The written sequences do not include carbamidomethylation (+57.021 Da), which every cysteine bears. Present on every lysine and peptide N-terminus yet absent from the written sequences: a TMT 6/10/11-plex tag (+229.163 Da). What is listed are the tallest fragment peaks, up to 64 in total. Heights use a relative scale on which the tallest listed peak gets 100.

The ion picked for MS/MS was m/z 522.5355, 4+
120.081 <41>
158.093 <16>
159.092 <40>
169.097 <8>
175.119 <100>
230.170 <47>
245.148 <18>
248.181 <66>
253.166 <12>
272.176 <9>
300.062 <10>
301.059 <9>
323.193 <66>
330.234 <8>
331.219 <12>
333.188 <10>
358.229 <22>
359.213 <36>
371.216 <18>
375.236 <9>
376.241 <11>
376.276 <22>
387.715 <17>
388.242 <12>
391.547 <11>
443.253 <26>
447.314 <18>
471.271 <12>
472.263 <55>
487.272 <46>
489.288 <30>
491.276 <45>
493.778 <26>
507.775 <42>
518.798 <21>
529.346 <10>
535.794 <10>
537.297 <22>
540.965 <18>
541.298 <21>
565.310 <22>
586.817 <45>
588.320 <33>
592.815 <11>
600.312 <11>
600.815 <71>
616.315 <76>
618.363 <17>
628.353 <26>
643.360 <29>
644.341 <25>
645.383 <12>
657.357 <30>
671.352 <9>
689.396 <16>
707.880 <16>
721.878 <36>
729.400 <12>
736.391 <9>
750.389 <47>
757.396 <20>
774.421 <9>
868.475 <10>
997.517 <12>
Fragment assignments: 175.119 -> y1 +R; 331.219 -> y2 +R; 388.242 -> y3 +G; 489.288 -> y4 +T; 245.148 -> y4^2; 645.383 -> y6 +GV; 323.193 -> y6^2; 774.421 -> y7 +E; 387.715 -> y7^2; 537.297 -> y9^2 +WI; 491.276 -> y12^3 +LRE; 359.213 -> b1 +E; 487.272 -> b2 +Q; 616.315 -> b3 +E; 729.400 -> b4 +L; 443.253 -> b5^2 +R; 507.775 -> b6^2 +E; 600.815 -> b7^2 +W; 657.357 -> b8^2 +I; 721.878 -> b9^2 +E; 750.389 -> b10^2 +G; 158.093 -> y1-NH3; 371.216 -> y3-NH3; 472.263 -> y4-NH3; 628.353 -> y6-NH3; 757.396 -> y7-NH3; 592.815 -> y10-H2O^2; 671.352 -> y11-NH3^2; 868.475 -> b5-NH3; 997.517 -> b6-NH3; 588.320 -> a3; 159.092 -> imm. W; 230.170 -> whole tag
Interpretation: EQELREWIEGVTGRR
Confidence: 0.99
Other possibilities: n/a
PTMs: only the fixed ones
Elemental formula: C87[13C]4H148N27[15N]O28
Calculated monoisotopic mass: 2086.1122 Da
Matched intensity: 65%
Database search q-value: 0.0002
Source protein: Calponin-1 (CNN1, P51911)
Location: 31-45
Species: Homo sapiens
Observed mass: 2086.113 Da
Stretches of unproven order: none

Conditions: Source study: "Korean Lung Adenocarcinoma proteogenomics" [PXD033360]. Biological source: Homo sapiens. Experimental condition: material: lung tissue; clinical group: never-smoker lung adenocarcinoma without EGFR or ALK alteration; extract: tryptic peptides, high-pH reversed-phase fraction, global proteome; fraction: 10. Digestion protease: trypsin. Instrument used: Q Exactive. Fragmentation used: HCD.